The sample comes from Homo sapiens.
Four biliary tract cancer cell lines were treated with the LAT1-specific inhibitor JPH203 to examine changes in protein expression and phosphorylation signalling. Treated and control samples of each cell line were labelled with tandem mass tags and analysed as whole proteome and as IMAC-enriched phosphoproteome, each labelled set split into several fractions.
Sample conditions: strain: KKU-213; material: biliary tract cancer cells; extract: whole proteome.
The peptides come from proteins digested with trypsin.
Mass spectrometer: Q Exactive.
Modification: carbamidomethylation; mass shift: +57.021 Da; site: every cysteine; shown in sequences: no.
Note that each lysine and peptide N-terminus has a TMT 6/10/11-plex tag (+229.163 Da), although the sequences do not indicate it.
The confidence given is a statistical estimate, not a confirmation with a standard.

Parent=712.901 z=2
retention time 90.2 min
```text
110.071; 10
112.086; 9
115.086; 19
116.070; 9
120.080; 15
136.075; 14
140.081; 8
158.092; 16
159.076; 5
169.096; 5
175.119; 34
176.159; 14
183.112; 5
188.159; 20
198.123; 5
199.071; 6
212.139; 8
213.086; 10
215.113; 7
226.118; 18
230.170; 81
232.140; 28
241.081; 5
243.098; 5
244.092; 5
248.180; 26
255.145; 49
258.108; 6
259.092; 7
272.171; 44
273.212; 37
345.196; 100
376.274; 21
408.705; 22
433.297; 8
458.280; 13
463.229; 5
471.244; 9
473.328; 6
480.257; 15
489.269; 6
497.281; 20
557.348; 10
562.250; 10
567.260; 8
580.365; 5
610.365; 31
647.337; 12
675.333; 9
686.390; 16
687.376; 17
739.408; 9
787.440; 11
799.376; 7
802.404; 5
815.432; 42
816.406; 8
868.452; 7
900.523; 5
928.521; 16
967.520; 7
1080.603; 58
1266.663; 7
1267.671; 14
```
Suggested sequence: N(+0.98)LVEELPQPR
Estimated confidence: secure, 99%
Mods: deamidation on N1; Molecular formula: C60[13C]4H106N15[15N]O20; Theoretical neutral mass: 1423.7874 Da; Explained intensity: 60%; Backbone bonds with an ion: 8 of 9; Precursor neutral mass: 1423.787 Da
Fragment assignments:
```text
110.071; 10 [?]
112.086; 9 [immonium R-NH3]
115.086; 19 [?]
116.070; 9 [?]
120.080; 15 [?]
136.075; 14 [?]
140.081; 8 [?]
158.092; 16 [y1-NH3]
159.076; 5 [?]
169.096; 5 [?]
175.119; 34 [y1]
176.159; 14 [?]
183.112; 5 [?]
188.159; 20 [?]
198.123; 5 [internal PQ-CO]
199.071; 6 [?]
212.139; 8 [?]
213.086; 10 [?]
215.113; 7 [?]
226.118; 18 [internal PQ]
230.170; 81 [whole tag]
232.140; 28 [?]
241.081; 5 [internal EE-H2O]
243.098; 5 [?]
244.092; 5 [?]
248.180; 26 [?]
255.145; 49 [y2-NH3]
258.108; 6 [?]
259.092; 7 [internal EE]
272.171; 44 [y2]
273.212; 37 [?]
345.196; 100 [b1]
376.274; 21 [?]
408.705; 22 [?]
433.297; 8 [?]
458.280; 13 [b2]
463.229; 5 [?]
471.244; 9 [internal LVEE]
473.328; 6 [?]
480.257; 15 [y4-NH3]
489.269; 6 [?]
497.281; 20 [y4]
557.348; 10 [b3]
562.250; 10 [?]
567.260; 8 [?]
580.365; 5 [?]
610.365; 31 [y5]
647.337; 12 [?]
675.333; 9 [?]
686.390; 16 [b4]
687.376; 17 [?]
739.408; 9 [y6]
787.440; 11 [a5]
799.376; 7 [?]
802.404; 5 [?]
815.432; 42 [b5]
816.406; 8 [?]
868.452; 7 [y7]
900.523; 5 [a6]
928.521; 16 [b6]
967.520; 7 [y8]
1080.603; 58 [y9]
1266.663; 7 [?]
1267.671; 14 [?]
```